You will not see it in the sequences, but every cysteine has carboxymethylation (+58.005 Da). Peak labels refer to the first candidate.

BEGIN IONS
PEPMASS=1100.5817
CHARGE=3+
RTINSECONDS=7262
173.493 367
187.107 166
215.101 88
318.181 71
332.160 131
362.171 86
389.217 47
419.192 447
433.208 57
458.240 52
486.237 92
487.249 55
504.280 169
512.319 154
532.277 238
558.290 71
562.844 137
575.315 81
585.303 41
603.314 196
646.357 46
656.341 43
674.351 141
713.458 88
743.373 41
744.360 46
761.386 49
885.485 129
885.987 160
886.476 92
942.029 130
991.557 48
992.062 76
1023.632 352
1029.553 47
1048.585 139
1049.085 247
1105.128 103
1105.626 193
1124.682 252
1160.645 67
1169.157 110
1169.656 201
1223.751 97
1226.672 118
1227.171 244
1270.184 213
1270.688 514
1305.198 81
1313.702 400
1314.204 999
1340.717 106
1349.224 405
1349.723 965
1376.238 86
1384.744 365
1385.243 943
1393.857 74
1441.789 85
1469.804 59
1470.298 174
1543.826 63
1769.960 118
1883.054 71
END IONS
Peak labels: 713.46 [y7], 1023.63 [y10], 512.32 [y10²⁺], 1124.68 [y11], 562.84 [y11²⁺], 1223.75 [y12], 1393.86 [y14], 1769.96 [y17], 885.49 [y17²⁺], 1883.05 [y18], 942.03 [y18²⁺], 991.56 [y19²⁺], 1048.59 [y20²⁺], 1105.13 [y21²⁺], 1169.16 [y22²⁺], 1226.67 [y23²⁺], 1270.18 [y24²⁺], 1313.70 [y25²⁺], 1349.22 [y26²⁺], 1384.74 [y27²⁺], 1469.80 [y29²⁺], 215.10 [b2], 362.17 [b3], 419.19 [b4], 532.28 [b5], 603.31 [b6], 674.35 [b7], 761.39 [b8], 1160.65 [y22-NH3²⁺], 1305.20 [y25-NH3²⁺], 1340.72 [y26-NH3²⁺], 1376.24 [y27-NH3²⁺], 585.30 [b6-H2O], 656.34 [b7-H2O], 743.37 [b8-H2O], 187.11 [a2], 504.28 [a5], 646.36 [a7], 318.18 [internal-FGL], 389.22 [internal-FGLA], 885.99 [y17²⁺ M+1], 992.06 [y19²⁺ M+1], 1049.09 [y20²⁺ M+1], 1105.63 [y21²⁺ M+1], 1169.66 [y22²⁺ M+1], 1227.17 [y23²⁺ M+1], 1270.69 [y24²⁺ M+1], 1314.20 [y25²⁺ M+1], 1349.72 [y26²⁺ M+1], 1385.24 [y27²⁺ M+1], 1470.30 [y29²⁺ M+1]
Proposed peptides: {"DVFGLAASSDQLNVISCQGLVTPGRPGISLVK": "99%"}
Mods: only the fixed ones; Chemical formula: C144H239N39O47S; Bond coverage: 19 of 31; Residues the ladder does not order: D1-V2, S16-Q18, G19-L20, P23-R25, P26-K32

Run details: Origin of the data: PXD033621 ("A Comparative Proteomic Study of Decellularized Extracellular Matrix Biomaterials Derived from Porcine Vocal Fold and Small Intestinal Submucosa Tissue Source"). This sample is of Sus scrofa origin. Conditions of this sample: material: vocal fold; treatment: decellularized. The protein sample was treated with trypsin for digestion. Spectra from Orbitrap Fusion.